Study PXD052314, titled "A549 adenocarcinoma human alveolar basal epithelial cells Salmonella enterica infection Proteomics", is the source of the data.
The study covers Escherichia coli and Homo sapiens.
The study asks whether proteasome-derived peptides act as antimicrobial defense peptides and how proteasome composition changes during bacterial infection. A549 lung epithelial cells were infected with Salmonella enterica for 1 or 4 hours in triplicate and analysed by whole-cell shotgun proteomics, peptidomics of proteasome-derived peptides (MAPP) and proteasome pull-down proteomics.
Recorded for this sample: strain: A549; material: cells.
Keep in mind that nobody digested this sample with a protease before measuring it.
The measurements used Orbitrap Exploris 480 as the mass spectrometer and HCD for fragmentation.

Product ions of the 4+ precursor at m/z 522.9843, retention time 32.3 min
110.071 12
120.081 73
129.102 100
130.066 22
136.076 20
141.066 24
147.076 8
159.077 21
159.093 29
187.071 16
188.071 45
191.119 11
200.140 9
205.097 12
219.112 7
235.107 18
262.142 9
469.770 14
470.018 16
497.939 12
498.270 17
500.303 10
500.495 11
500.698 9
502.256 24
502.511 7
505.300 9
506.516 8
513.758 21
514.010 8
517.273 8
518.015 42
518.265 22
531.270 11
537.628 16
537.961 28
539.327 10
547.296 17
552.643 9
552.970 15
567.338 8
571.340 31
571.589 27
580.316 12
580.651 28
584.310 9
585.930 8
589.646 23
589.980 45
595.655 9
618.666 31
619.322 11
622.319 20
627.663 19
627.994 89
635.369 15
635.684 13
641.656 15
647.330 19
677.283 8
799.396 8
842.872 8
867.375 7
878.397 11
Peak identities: 262.14 = y2, 867.38 = y7, 842.87 = y14(2+), 878.40 = y15(2+), 585.93 = y15(3+), 187.07 = b2, 159.08 = a2, 120.08 = imm(F), 136.08 = imm(Y)
Likeliest peptide: ADFAEDKDVCKNYQEAKD
Estimated confidence: strong, 90%
PTMs: none
Calculated monoisotopic mass: 2087.9106 Da
Precursor mass error: -1.2 ppm
Explained intensity: 14%
Cleavages seen: 5 of 17
From protein: Albumin (ALB, P02769)
Protein positions: 330-347
Precursor neutral mass: 2087.908 Da
Stretches of unproven order: A1-D2, E5-K11, N12-A16, K17-D18